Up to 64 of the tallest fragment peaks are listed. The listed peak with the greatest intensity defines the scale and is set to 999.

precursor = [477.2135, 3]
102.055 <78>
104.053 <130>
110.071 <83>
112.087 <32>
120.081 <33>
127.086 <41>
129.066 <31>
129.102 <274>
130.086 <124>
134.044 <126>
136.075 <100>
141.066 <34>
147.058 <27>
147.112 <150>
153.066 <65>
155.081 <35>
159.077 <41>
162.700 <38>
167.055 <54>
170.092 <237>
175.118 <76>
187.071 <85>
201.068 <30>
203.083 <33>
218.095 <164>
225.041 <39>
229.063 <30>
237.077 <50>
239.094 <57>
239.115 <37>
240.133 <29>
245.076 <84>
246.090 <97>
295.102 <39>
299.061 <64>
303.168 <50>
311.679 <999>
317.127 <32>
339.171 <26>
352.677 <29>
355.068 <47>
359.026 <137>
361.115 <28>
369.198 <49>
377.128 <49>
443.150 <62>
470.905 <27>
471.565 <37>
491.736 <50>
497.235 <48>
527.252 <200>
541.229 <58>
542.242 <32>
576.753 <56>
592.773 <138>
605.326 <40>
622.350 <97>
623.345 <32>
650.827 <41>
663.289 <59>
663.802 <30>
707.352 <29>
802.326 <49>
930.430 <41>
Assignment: NMMAAC(pam)DPRHGR (confidence 70%); else other (confidence 30%)
Measured neutral mass: 1428.619 Da
Fragment annotation: 104.05 is immonium M, 110.07 is immonium H, 112.09 is immonium R-NH3, 175.12 is y1, 203.08 is int(MA), 218.10 is a2, 229.06 is b2-NH3, 246.09 is b2, 303.17 is y5-NH3++, 311.68 is y5++, 317.13 is int(AAC(pam)), 361.12 is int(AC(pam)D), 369.20 is y3, 377.13 is b3, 491.74 is y8++, 527.25 is y9++, 592.77 is y10++, 605.33 is y5-NH3, 622.35 is y5

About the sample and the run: The sample was obtained from Homo sapiens. Experimental condition: treatment: untreated. Protease: trypsin. Which instrument and fragmentation? Orbitrap Exploris 240 and HCD.